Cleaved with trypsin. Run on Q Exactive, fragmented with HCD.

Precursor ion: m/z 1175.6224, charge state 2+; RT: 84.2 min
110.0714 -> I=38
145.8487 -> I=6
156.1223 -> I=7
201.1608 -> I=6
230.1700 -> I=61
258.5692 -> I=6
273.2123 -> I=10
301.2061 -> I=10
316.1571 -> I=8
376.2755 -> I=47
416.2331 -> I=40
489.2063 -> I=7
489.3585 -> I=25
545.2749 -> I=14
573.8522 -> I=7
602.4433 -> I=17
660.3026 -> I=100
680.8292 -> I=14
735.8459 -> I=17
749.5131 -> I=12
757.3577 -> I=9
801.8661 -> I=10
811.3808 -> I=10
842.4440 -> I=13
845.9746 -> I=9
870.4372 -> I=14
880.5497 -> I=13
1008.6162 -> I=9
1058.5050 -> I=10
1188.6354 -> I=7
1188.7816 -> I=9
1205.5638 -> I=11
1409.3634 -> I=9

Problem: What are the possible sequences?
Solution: (+229.16)-ADEDPIMGFHQMFLLK(+229.16) (0.99)

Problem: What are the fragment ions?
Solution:
660.3026 b4
230.1700 tag ion
376.2755 y1
416.2331 b2
110.0714 imm. H
489.3585 y2
735.8459 b11²⁺
602.4433 y3
545.2749 b3
870.4372 b6
842.4440 a6
880.5497 y5
749.5131 y4
1205.5638 b9
301.2061 b1
273.2123 a1
1058.5050 b8
757.3577 b5
845.9746 y12²⁺
1008.6162 y6

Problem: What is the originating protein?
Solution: Nuclear transport factor 2 (NUTF2, G1SQR7), residues 91 to 106.

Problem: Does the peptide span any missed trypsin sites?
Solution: Count: 0.